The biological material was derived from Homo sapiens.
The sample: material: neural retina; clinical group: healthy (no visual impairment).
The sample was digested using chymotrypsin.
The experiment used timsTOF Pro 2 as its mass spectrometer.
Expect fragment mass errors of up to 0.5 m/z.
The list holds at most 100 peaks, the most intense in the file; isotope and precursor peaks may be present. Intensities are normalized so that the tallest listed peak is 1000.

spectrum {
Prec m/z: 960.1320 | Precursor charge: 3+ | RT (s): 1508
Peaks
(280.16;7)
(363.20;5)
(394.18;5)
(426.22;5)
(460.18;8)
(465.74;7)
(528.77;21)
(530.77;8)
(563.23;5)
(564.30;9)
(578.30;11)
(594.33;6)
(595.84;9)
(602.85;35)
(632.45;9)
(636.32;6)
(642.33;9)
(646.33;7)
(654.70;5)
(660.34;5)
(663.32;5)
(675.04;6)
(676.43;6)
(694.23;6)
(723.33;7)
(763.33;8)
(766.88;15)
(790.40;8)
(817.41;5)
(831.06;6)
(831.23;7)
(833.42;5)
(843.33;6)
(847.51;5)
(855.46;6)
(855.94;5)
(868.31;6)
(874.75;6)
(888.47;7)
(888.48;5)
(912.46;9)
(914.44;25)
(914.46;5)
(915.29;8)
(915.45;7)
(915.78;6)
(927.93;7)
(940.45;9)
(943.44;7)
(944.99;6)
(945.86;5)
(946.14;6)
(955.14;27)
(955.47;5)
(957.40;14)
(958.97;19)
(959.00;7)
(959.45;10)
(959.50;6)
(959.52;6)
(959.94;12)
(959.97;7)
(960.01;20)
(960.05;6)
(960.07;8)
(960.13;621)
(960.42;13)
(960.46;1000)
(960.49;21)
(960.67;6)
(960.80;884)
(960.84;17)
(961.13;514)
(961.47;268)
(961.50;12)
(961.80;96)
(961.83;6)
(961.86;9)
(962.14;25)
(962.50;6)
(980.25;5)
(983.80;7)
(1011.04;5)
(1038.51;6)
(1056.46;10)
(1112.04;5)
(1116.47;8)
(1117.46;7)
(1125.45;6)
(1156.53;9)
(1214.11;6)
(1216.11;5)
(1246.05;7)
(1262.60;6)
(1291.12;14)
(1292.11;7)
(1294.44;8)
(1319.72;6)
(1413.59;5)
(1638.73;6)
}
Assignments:
ion	m/z
y11++	602.85
y12	1319.72
y17++	912.46
y19++	1011.04
y21++	1112.04
y24++	1262.60
y25++	1291.12
b9	957.40
b10	1056.46
b10++	528.77
b11++	578.30
b13++	642.33
b22++	1125.45
b24++	1246.05
b2-H2O	280.16
b10-H2O	1038.51
Candidate: HC[+57.0215]GVTTSDVVVAGEFDQGSSSEKIQKL
Est. probability: 0.99
Mass error: -2.5 ppm
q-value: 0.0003
Taxon: Bos taurus
Neutral mass: 2877.374 Da
Specificity: one end was not made by the enzyme
Residues the ladder does not order: H1-C2, V4-T6, S7-D8, A12-G13, E14-F15, Q17-E22, K23-I24, Q25-L27